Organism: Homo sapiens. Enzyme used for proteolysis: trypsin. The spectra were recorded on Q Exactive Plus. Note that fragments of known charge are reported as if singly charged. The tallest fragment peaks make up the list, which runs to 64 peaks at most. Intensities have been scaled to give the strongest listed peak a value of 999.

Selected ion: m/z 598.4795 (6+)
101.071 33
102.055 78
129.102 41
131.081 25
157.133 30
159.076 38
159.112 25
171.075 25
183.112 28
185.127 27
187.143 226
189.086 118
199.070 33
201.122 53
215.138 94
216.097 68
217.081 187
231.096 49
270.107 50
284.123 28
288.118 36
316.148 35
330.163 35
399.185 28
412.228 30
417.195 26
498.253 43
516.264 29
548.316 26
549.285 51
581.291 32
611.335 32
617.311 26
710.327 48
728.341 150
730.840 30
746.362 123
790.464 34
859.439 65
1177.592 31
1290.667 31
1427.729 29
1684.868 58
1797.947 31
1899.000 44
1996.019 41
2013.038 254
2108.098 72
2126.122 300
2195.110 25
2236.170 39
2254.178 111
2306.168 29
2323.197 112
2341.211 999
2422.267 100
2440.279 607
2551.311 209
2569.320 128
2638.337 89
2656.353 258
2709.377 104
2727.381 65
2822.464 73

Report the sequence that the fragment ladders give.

The 6+ precursor at m/z 598.4795 corresponds to a neutral mass of 3584.833 Da.

y ions, from the C-terminus, starting at water plus a proton (19.018):
y? 412.228: +393.210 = unidentified residues
y? 549.285: +137.057 = H
y? 790.464: +241.179 = a gap, perhaps K + L/I
y? 1177.592: +387.128 = unidentified residues
y? 1290.667: +113.075 = L/I
y? 1427.729: +137.062 = H
y? 1684.868: +257.139 = a gap, perhaps E + K, or R + T
y? 1797.947: +113.079 = L/I
y? 1899.000: +101.053 = T
y? 2013.038: +114.038 = N
y? 2126.122: +113.084 = L/I
y? 2254.178: +128.056 = Q
y? 2341.211: +87.033 = S
y? 2440.279: +99.068 = V
y? 2569.320: +129.041 = E
y? 2656.353: +87.033 = S
y? 2727.381: +71.028 = A
From the final y ion to the whole peptide (MH+): 858.46 = unidentified residues

b series (read from the N-terminus; start 1.007, a proton):
b2 215.138: +214.131 = a gap, perhaps L/I + T
b3 330.163: +115.025 = D
b4 417.195: +87.032 = S
b5 516.264: +99.069 = V
b6 617.311: +101.047 = T
b8 859.439: +242.128 = a gap, perhaps E + L/I, or K + N

The steps fix {214.131}DSVT{242.128}ASEVSQLNTL{257.139}HL{387.128}{241.179}H{393.210}, where a mass stands for residues that they leave open. L stands for leucine or isoleucine, which have the same mass.

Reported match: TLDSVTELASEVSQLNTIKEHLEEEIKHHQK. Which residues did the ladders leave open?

214.131: TL, 214.132 by calculation
242.128: EL, 242.127 by calculation
257.139: KE, 257.138 by calculation
387.128: EEE, 387.128 by calculation
241.179: IK, 241.179 by calculation
393.210: HQK, 393.212 by calculation
Peptide mass: 3584.832 Da (calculated).

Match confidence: 99%
Peaks accounted for: y(19) = 2341.211, y(20) = 2440.279, y(17) = 2126.122, y(22) = 2656.353, y(16) = 2013.038, a(2) = 187.143, y(21)-H2O = 2551.311, int SE = 217.081, b(7)-H2O = 728.341, y(21) = 2569.320, int SE-CO = 189.086, y(19)-H2O = 2323.197, y(18) = 2254.178, y(23)-H2O = 2709.377, y(20)-H2O = 2422.267, b(2) = 215.138, y(22)-H2O = 2638.337, E immonium = 102.055, y(24)-H2O = 2822.464, y(17)-H2O = 2108.098, int SQ = 216.097, y(23) = 2727.381, b(8) = 859.439, y(13) = 1684.868, int VT = 201.122, y(4) = 549.285, int ASE-H2O = 270.107, int TE = 231.096, y(15) = 1899.000, b(5)-H2O = 498.253, y(1)-H2O = 129.102, y(16)-NH3 = 1996.019, y(18)-H2O = 2236.170, int AS = 159.076, int ASE = 288.118, int LDS = 316.148, b(3) = 330.163, y(6) = 790.464, Q immonium = 101.071, int SE-H2O = 199.070, y(10) = 1290.667, y(14) = 1797.947, y(9) = 1177.592, int LA-CO = 157.133, y(3) = 412.228, y(11) = 1427.729, b(5) = 516.264, b(4)-H2O = 399.185, int VT-H2O = 183.112, int LA = 185.127, b(6) = 617.311, b(4) = 417.195, int AS-CO = 131.081